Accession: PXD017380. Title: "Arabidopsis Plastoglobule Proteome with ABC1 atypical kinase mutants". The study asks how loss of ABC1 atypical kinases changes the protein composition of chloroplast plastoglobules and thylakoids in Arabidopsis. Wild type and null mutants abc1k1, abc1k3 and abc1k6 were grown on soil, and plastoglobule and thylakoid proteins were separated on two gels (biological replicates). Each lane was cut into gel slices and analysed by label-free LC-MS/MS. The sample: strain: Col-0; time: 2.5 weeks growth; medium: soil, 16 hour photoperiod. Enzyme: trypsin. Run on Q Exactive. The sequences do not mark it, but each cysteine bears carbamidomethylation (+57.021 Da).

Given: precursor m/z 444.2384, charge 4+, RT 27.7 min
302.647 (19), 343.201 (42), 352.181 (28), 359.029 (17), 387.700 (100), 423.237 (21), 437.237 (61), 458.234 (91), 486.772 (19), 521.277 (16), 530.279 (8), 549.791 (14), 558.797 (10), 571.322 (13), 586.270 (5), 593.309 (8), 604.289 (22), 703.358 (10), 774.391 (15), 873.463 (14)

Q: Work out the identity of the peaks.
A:
mz,ion
458.234,y4
571.322,y5 +I
604.289,b5
302.647,b5++
703.358,b6 +V
352.181,b6++
774.391,b7 +A
387.700,b7++
873.463,b8 +V
437.237,b8++
486.772,b9++ +V
530.279,b10++ +S
558.797,b11++ +G
586.270,b5-H2O
521.277,b10-H2O++
549.791,b11-H2O++
593.309,b12-H2O++
343.201,int. VVSG

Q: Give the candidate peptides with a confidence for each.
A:
1) HELSHVAVVSGSIDAPR, 99%